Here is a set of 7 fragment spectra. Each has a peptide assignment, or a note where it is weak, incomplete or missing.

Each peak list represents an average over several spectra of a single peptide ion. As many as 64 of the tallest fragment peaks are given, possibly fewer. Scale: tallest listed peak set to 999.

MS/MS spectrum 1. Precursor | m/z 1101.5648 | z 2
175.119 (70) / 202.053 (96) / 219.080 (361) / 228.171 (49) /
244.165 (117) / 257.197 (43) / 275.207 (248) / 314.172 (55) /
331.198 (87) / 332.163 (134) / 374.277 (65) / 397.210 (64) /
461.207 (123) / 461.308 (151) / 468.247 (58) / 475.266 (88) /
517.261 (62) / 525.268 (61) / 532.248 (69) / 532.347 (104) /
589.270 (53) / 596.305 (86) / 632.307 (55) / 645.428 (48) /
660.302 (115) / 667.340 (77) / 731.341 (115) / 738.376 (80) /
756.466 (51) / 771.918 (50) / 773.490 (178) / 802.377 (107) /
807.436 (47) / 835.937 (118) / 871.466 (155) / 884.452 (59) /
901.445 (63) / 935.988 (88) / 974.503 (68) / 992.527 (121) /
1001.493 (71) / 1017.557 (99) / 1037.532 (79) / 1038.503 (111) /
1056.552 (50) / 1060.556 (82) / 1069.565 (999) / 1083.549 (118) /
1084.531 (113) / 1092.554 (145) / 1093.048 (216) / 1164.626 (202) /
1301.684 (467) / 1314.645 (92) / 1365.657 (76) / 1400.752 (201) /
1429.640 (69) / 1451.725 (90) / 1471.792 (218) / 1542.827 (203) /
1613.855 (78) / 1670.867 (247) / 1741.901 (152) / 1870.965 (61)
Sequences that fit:
  AM[Oxidation]IEAGAAAVHFEDQLASVKK [high]
Mods: oxidation on M2 | Calculated mass: 2201.1151 Da | Backbone bonds with an ion: 17 of 20 | Order not shown by the fragments: A1-M2, E13-D14
Ions assigned:
175.119 (70) "unassigned" / 202.053 (96) "unassigned" / 219.080 (361) "b2" / 228.171 (49) "internal VK" /
244.165 (117) "unassigned" / 257.197 (43) "y2-H2O" / 275.207 (248) "y2" / 314.172 (55) "internal IEA" /
331.198 (87) "unassigned" / 332.163 (134) "b3" / 374.277 (65) "y3" / 397.210 (64) "b4-CH4SO" /
461.207 (123) "b4" / 461.308 (151) "y4" / 468.247 (58) "b5-CH4SO" / 475.266 (88) "unassigned" /
517.261 (62) "unassigned" / 525.268 (61) "b6-CH4SO" / 532.248 (69) "b5" / 532.347 (104) "y5" /
589.270 (53) "b6" / 596.305 (86) "b7-CH4SO" / 632.307 (55) "a7" / 645.428 (48) "y6" /
660.302 (115) "b7" / 667.340 (77) "b8-CH4SO" / 731.341 (115) "b8" / 738.376 (80) "b9-CH4SO" /
756.466 (51) "y7-NH3" / 771.918 (50) "y14++" / 773.490 (178) "y7" / 802.377 (107) "b9" /
807.436 (47) "y15++" / 835.937 (118) "unassigned" / 871.466 (155) "y17++" / 884.452 (59) "unassigned" /
901.445 (63) "b10" / 935.988 (88) "y18++" / 974.503 (68) "b11-CH4SO" / 992.527 (121) "y19++" /
1001.493 (71) "unassigned" / 1017.557 (99) "y9" / 1037.532 (79) "unassigned" / 1038.503 (111) "b11" /
1056.552 (50) "unassigned" / 1060.556 (82) "unassigned" / 1069.565 (999) "precursor-CH4SO++" / 1083.549 (118) "unassigned" /
1084.531 (113) "unassigned" / 1092.554 (145) "precursor-H2O++" / 1093.048 (216) "precursor-NH3++" / 1164.626 (202) "y10" /
1301.684 (467) "y11" / 1314.645 (92) "unassigned" / 1365.657 (76) "b14-CH4SO" / 1400.752 (201) "y12" /
1429.640 (69) "b14" / 1451.725 (90) "unassigned" / 1471.792 (218) "y13" / 1542.827 (203) "y14" /
1613.855 (78) "y15" / 1670.867 (247) "unassigned" / 1741.901 (152) "unassigned" / 1870.965 (61) "y18"

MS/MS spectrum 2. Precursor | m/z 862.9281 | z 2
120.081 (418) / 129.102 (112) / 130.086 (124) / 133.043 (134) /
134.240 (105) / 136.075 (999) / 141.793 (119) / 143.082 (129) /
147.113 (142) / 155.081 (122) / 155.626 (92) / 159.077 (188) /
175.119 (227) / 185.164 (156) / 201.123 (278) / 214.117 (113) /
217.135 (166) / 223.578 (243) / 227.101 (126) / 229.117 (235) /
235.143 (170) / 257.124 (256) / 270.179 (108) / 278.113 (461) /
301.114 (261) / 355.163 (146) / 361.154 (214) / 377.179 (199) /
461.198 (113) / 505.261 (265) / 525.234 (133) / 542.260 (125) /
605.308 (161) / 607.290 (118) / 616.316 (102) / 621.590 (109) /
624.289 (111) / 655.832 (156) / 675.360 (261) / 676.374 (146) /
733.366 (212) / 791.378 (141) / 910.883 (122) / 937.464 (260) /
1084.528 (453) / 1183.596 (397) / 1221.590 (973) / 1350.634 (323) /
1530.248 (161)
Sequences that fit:
  AANAN[Deamidated]VVFFDGITAGEK [fairly high]
  AAN[Deamidated]ANVVFFDGITAGEK [very low]
Mods: deamidation on N5 | Calculated mass: 1723.8417 Da | Backbone bonds with an ion: 8 of 16 | Order not shown by the fragments: A4-V6, F9-D10, G11-I12, T13-E16
Ions assigned (first sequence):
120.081 (418) "imm F" / 129.102 (112) "y1-H2O" / 130.086 (124) "y1-NH3" / 133.043 (134) "unassigned" /
134.240 (105) "unassigned" / 136.075 (999) "unassigned" / 141.793 (119) "unassigned" / 143.082 (129) "b2" /
147.113 (142) "y1" / 155.081 (122) "unassigned" / 155.626 (92) "unassigned" / 159.077 (188) "unassigned" /
175.119 (227) "unassigned" / 185.164 (156) "unassigned" / 201.123 (278) "unassigned" / 214.117 (113) "unassigned" /
217.135 (166) "unassigned" / 223.578 (243) "unassigned" / 227.101 (126) "unassigned" / 229.117 (235) "unassigned" /
235.143 (170) "unassigned" / 257.124 (256) "b3" / 270.179 (108) "unassigned" / 278.113 (461) "unassigned" /
301.114 (261) "internal NAN[Deamidated]" / 355.163 (146) "unassigned" / 361.154 (214) "unassigned" / 377.179 (199) "unassigned" /
461.198 (113) "unassigned" / 505.261 (265) "y5" / 525.234 (133) "b6-NH3" / 542.260 (125) "b6" /
605.308 (161) "unassigned" / 607.290 (118) "unassigned" / 616.316 (102) "unassigned" / 621.590 (109) "unassigned" /
624.289 (111) "unassigned" / 655.832 (156) "unassigned" / 675.360 (261) "y7" / 676.374 (146) "y7 isotope" /
733.366 (212) "unassigned" / 791.378 (141) "unassigned" / 910.883 (122) "unassigned" / 937.464 (260) "y9" /
1084.528 (453) "y10" / 1183.596 (397) "y11" / 1221.590 (973) "unassigned" / 1350.634 (323) "unassigned" /
1530.248 (161) "unassigned"

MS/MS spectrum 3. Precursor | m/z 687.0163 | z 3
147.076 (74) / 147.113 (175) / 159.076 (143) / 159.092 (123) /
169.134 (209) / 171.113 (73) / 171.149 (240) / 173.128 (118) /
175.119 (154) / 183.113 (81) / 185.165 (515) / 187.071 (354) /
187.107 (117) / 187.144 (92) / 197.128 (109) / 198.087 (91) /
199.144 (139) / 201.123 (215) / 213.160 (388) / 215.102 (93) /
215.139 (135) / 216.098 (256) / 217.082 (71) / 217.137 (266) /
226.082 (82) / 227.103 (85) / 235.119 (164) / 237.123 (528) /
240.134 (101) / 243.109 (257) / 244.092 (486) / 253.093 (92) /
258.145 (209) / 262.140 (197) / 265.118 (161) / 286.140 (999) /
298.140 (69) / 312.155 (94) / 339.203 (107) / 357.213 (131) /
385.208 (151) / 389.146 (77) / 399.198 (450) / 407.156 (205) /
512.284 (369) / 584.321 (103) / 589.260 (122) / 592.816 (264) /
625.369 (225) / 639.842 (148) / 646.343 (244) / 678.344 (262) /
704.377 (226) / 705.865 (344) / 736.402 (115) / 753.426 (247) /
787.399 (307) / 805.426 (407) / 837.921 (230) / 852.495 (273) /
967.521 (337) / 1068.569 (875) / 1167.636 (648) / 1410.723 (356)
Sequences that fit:
  ADVVTYN[Deamidated]QVTDVQILHDK [high]
Mods: deamidation on N7 | Calculated mass: 2058.0269 Da | Backbone bonds with an ion: 15 of 17 | Order not shown by the fragments: A1-D2, N7-Q8
Ions assigned:
147.076 (74) "unassigned" / 147.113 (175) "y1" / 159.076 (143) "a2" / 159.092 (123) "unassigned" /
169.134 (209) "unassigned" / 171.113 (73) "unassigned" / 171.149 (240) "internal VV-CO" / 173.128 (118) "internal VT-CO" /
175.119 (154) "unassigned" / 183.113 (81) "internal VT-H2O" / 185.165 (515) "unassigned" / 187.071 (354) "b2" /
187.107 (117) "internal DV-CO" / 187.144 (92) "unassigned" / 197.128 (109) "unassigned" / 198.087 (91) "unassigned" /
199.144 (139) "internal VV" / 201.123 (215) "internal VT" / 213.160 (388) "unassigned" / 215.102 (93) "internal DV" /
215.139 (135) "unassigned" / 216.098 (256) "internal N[Deamidated]Q-CO" / 217.082 (71) "internal TD" / 217.137 (266) "unassigned" /
226.082 (82) "unassigned" / 227.103 (85) "unassigned" / 235.119 (164) "unassigned" / 237.123 (528) "internal TY-CO" /
240.134 (101) "unassigned" / 243.109 (257) "unassigned" / 244.092 (486) "internal N[Deamidated]Q" / 253.093 (92) "internal HD" /
258.145 (209) "a3" / 262.140 (197) "y2" / 265.118 (161) "internal TY" / 286.140 (999) "b3" /
298.140 (69) "unassigned" / 312.155 (94) "unassigned" / 339.203 (107) "unassigned" / 357.213 (131) "a4" /
385.208 (151) "b4" / 389.146 (77) "unassigned" / 399.198 (450) "y3" / 407.156 (205) "internal YN[Deamidated]Q" /
512.284 (369) "y4" / 584.321 (103) "y10++" / 589.260 (122) "unassigned" / 592.816 (264) "unassigned" /
625.369 (225) "y5" / 639.842 (148) "y11-NH3++" / 646.343 (244) "unassigned" / 678.344 (262) "unassigned" /
704.377 (226) "unassigned" / 705.865 (344) "y12++" / 736.402 (115) "y6-NH3" / 753.426 (247) "y6" /
787.399 (307) "y13++" / 805.426 (407) "unassigned" / 837.921 (230) "y14++" / 852.495 (273) "y7" /
967.521 (337) "y8" / 1068.569 (875) "y9" / 1167.636 (648) "y10" / 1410.723 (356) "y12"

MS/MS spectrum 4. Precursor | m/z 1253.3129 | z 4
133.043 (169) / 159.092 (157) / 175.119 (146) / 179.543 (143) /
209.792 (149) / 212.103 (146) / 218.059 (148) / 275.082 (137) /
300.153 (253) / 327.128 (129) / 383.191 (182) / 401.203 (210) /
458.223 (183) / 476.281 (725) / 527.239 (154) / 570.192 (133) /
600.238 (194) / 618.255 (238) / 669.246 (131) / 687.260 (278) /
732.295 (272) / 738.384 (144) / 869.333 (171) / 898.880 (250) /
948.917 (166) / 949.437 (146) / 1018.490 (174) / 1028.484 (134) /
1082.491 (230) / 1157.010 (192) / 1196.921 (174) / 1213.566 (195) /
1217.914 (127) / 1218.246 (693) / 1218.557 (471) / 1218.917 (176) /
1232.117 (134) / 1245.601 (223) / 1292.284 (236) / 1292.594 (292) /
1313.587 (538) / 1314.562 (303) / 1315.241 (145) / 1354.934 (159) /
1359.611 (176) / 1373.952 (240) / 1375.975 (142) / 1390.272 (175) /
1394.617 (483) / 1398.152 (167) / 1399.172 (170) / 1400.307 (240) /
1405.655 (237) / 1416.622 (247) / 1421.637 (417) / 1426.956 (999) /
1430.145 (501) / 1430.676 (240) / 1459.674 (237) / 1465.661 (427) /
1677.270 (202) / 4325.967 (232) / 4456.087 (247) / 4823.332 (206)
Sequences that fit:
  ADLTGC[Carbamidomethyl]NPGWGC[Carbamidomethyl]EGAINHQLAAYELTNTVTHNQGNYAAM[Oxidation]MADTISR [low]
  ADLTGC[Carbamidomethyl]NPGWGC[Carbamidomethyl]EGAINHQLAAYELTNTVTHNQGNYAAMM[Oxidation]ADTISR [low]
Ions assigned (first sequence):
133.043 (169) "imm C(cam)" / 159.092 (157) "imm W" / 175.119 (146) "y1" / 179.543 (143) "unassigned" /
209.792 (149) "unassigned" / 212.103 (146) "internal NP" / 218.059 (148) "internal GC[Carbamidomethyl]" / 275.082 (137) "internal C[Carbamidomethyl]N" /
300.153 (253) "b3" / 327.128 (129) "unassigned" / 383.191 (182) "b4-H2O" / 401.203 (210) "b4" /
458.223 (183) "b5" / 476.281 (725) "y4" / 527.239 (154) "unassigned" / 570.192 (133) "unassigned" /
600.238 (194) "b6-H2O" / 618.255 (238) "b6" / 669.246 (131) "unassigned" / 687.260 (278) "internal PGWGC[Carbamidomethyl]E" /
732.295 (272) "b7" / 738.384 (144) "unassigned" / 869.333 (171) "b9-NH3" / 898.880 (250) "unassigned" /
948.917 (166) "y17++" / 949.437 (146) "unassigned" / 1018.490 (174) "y10-CH4SO" / 1028.484 (134) "unassigned" /
1082.491 (230) "y10" / 1157.010 (192) "unassigned" / 1196.921 (174) "unassigned" / 1213.566 (195) "unassigned" /
1217.914 (127) "unassigned" / 1218.246 (693) "unassigned" / 1218.557 (471) "unassigned" / 1218.917 (176) "unassigned" /
1232.117 (134) "unassigned" / 1245.601 (223) "unassigned" / 1292.284 (236) "unassigned" / 1292.594 (292) "unassigned" /
1313.587 (538) "y36+++" / 1314.562 (303) "unassigned" / 1315.241 (145) "unassigned" / 1354.934 (159) "unassigned" /
1359.611 (176) "y12" / 1373.952 (240) "unassigned" / 1375.975 (142) "unassigned" / 1390.272 (175) "unassigned" /
1394.617 (483) "y25++" / 1398.152 (167) "y26-CH4SO++" / 1399.172 (170) "unassigned" / 1400.307 (240) "unassigned" /
1405.655 (237) "unassigned" / 1416.622 (247) "y13" / 1421.637 (417) "y26-NH3++" / 1426.956 (999) "y39+++" /
1430.145 (501) "y26++" / 1430.676 (240) "unassigned" / 1459.674 (237) "unassigned" / 1465.661 (427) "unassigned" /
1677.270 (202) "unassigned" / 4325.967 (232) "unassigned" / 4456.087 (247) "unassigned" / 4823.332 (206) "unassigned"

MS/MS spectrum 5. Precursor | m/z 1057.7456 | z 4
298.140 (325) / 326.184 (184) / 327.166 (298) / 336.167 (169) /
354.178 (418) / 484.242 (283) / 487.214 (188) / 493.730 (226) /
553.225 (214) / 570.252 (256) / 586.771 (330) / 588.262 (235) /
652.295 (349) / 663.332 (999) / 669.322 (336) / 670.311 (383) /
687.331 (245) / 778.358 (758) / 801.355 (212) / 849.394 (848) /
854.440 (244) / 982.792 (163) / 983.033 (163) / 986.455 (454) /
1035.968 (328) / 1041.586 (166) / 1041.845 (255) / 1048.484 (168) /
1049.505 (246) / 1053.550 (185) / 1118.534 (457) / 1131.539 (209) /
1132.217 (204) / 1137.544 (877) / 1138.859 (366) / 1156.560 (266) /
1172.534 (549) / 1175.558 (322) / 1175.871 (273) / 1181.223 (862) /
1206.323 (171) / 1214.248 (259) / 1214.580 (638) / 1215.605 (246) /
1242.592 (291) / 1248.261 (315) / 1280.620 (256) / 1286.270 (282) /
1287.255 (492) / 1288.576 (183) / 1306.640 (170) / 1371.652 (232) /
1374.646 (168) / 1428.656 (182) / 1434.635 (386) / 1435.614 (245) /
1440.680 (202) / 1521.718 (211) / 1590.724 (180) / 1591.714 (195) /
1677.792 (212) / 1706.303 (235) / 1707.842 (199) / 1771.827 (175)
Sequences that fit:
  ANSVDTVMGPLTWDEKGDLKGFEFGVFDWHAN[Deamidated]GTATDAK [high]
Mods: deamidation on N32 | Calculated mass: 4226.9531 Da | Backbone bonds with an ion: 20 of 38 | Order not shown by the fragments: A1-V4, P10-L11, D14-E15, G17-D18, L19-K20, G21-F24, G25-V26, F27-D28, G33-K39
Ions assigned:
298.140 (325) "unassigned" / 326.184 (184) "unassigned" / 327.166 (298) "unassigned" / 336.167 (169) "unassigned" /
354.178 (418) "b4-H2O" / 484.242 (283) "unassigned" / 487.214 (188) "b5" / 493.730 (226) "y10++" /
553.225 (214) "unassigned" / 570.252 (256) "b6-H2O" / 586.771 (330) "y11++" / 588.262 (235) "b6" /
652.295 (349) "unassigned" / 663.332 (999) "y7" / 669.322 (336) "b7-H2O" / 670.311 (383) "b7-NH3" /
687.331 (245) "b7" / 778.358 (758) "y8" / 801.355 (212) "b8-NH3" / 849.394 (848) "y9" /
854.440 (244) "unassigned" / 982.792 (163) "unassigned" / 983.033 (163) "unassigned" / 986.455 (454) "y10" /
1035.968 (328) "y19++" / 1041.586 (166) "unassigned" / 1041.845 (255) "unassigned" / 1048.484 (168) "y28+++" /
1049.505 (246) "unassigned" / 1053.550 (185) "unassigned" / 1118.534 (457) "y30+++" / 1131.539 (209) "unassigned" /
1132.217 (204) "unassigned" / 1137.544 (877) "y31+++" / 1138.859 (366) "unassigned" / 1156.560 (266) "y21++" /
1172.534 (549) "y11" / 1175.558 (322) "unassigned" / 1175.871 (273) "unassigned" / 1181.223 (862) "y32+++" /
1206.323 (171) "unassigned" / 1214.248 (259) "y33+++" / 1214.580 (638) "y33+++ isotope" / 1215.605 (246) "unassigned" /
1242.592 (291) "y23++" / 1248.261 (315) "unassigned" / 1280.620 (256) "unassigned" / 1286.270 (282) "y35+++" /
1287.255 (492) "unassigned" / 1288.576 (183) "unassigned" / 1306.640 (170) "y24++" / 1371.652 (232) "unassigned" /
1374.646 (168) "unassigned" / 1428.656 (182) "y26++" / 1434.635 (386) "y13" / 1435.614 (245) "unassigned" /
1440.680 (202) "unassigned" / 1521.718 (211) "y27++" / 1590.724 (180) "y15" / 1591.714 (195) "y15 isotope" /
1677.792 (212) "unassigned" / 1706.303 (235) "unassigned" / 1707.842 (199) "unassigned" / 1771.827 (175) "unassigned"

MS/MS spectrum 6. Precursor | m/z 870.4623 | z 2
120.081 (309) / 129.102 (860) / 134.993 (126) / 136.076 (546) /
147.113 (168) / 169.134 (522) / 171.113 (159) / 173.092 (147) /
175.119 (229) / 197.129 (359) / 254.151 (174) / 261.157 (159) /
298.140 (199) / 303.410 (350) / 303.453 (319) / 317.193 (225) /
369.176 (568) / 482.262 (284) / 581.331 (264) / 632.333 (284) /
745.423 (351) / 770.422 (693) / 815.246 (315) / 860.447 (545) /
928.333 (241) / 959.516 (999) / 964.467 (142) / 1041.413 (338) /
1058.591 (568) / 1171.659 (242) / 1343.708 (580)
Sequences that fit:
  AEPVGDLVVDLSLDAAR [high]
Mods: none | Calculated mass: 1738.9101 Da | Backbone bonds with an ion: 11 of 16 | Order not shown by the fragments: A1-E2, G5-D6, S12-D14
Ions assigned:
120.081 (309) "unassigned" / 129.102 (860) "unassigned" / 134.993 (126) "unassigned" / 136.076 (546) "unassigned" /
147.113 (168) "unassigned" / 169.134 (522) "internal PV-CO" / 171.113 (159) "unassigned" / 173.092 (147) "a2" /
175.119 (229) "y1" / 197.129 (359) "internal PV" / 254.151 (174) "internal PVG" / 261.157 (159) "unassigned" /
298.140 (199) "b3" / 303.410 (350) "unassigned" / 303.453 (319) "unassigned" / 317.193 (225) "y3" /
369.176 (568) "internal PVGD" / 482.262 (284) "internal PVGDL" / 581.331 (264) "internal PVGDLV" / 632.333 (284) "y6" /
745.423 (351) "y7" / 770.422 (693) "y15++" / 815.246 (315) "unassigned" / 860.447 (545) "y8" /
928.333 (241) "unassigned" / 959.516 (999) "y9" / 964.467 (142) "unassigned" / 1041.413 (338) "unassigned" /
1058.591 (568) "y10" / 1171.659 (242) "y11" / 1343.708 (580) "y13"

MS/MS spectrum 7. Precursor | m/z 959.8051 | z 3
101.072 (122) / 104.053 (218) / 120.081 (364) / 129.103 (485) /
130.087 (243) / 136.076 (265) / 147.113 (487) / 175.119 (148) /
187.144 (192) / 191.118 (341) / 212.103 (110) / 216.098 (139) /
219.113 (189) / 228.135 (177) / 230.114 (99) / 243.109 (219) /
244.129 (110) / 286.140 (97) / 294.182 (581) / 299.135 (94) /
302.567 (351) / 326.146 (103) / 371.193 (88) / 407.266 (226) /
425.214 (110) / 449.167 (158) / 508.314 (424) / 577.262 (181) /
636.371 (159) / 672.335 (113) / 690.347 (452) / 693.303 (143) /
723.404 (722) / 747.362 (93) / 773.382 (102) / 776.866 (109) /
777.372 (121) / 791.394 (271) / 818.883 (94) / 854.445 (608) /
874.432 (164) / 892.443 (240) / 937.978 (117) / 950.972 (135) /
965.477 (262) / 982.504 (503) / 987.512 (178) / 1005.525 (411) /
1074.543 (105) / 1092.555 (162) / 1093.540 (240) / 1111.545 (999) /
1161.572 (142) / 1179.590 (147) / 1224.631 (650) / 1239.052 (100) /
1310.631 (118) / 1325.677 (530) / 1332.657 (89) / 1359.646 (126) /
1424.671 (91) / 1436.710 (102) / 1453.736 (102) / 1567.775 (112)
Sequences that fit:
  AFDDKITTLSSMNQTLEQMSQTLFK [high]
Mods: none | Calculated mass: 2876.3936 Da | Backbone bonds with an ion: 22 of 24 | Order not shown by the fragments: A1-F2
Ions assigned:
101.072 (122) "imm Q" / 104.053 (218) "imm M" / 120.081 (364) "imm F" / 129.103 (485) "y1-H2O" /
130.087 (243) "y1-NH3" / 136.076 (265) "unassigned" / 147.113 (487) "y1" / 175.119 (148) "unassigned" /
187.144 (192) "unassigned" / 191.118 (341) "a2" / 212.103 (110) "internal QT-H2O" / 216.098 (139) "internal SQ" /
219.113 (189) "b2" / 228.135 (177) "unassigned" / 230.114 (99) "internal QT" / 243.109 (219) "internal NQ" /
244.129 (110) "internal DK" / 286.140 (97) "unassigned" / 294.182 (581) "y2" / 299.135 (94) "unassigned" /
302.567 (351) "unassigned" / 326.146 (103) "unassigned" / 371.193 (88) "internal LEQ" / 407.266 (226) "y3" /
425.214 (110) "unassigned" / 449.167 (158) "b4" / 508.314 (424) "y4" / 577.262 (181) "b5" /
636.371 (159) "y5" / 672.335 (113) "b6-H2O" / 690.347 (452) "b6" / 693.303 (143) "unassigned" /
723.404 (722) "y6" / 747.362 (93) "unassigned" / 773.382 (102) "b7-H2O" / 776.866 (109) "b14++" /
777.372 (121) "b14++ isotope" / 791.394 (271) "b7" / 818.883 (94) "b15-NH3++" / 854.445 (608) "y7" /
874.432 (164) "b8-H2O" / 892.443 (240) "b8" / 937.978 (117) "unassigned" / 950.972 (135) "unassigned" /
965.477 (262) "y8-NH3" / 982.504 (503) "y8" / 987.512 (178) "b9-H2O" / 1005.525 (411) "b9" /
1074.543 (105) "b10-H2O" / 1092.555 (162) "b10" / 1093.540 (240) "y9-H2O" / 1111.545 (999) "y9" /
1161.572 (142) "b11-H2O" / 1179.590 (147) "b11" / 1224.631 (650) "y10" / 1239.052 (100) "unassigned" /
1310.631 (118) "b12" / 1325.677 (530) "y11" / 1332.657 (89) "unassigned" / 1359.646 (126) "unassigned" /
1424.671 (91) "b13" / 1436.710 (102) "y12-NH3" / 1453.736 (102) "y12" / 1567.775 (112) "y13"

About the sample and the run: The sample originates from Escherichia coli. The fragments were produced by HCD.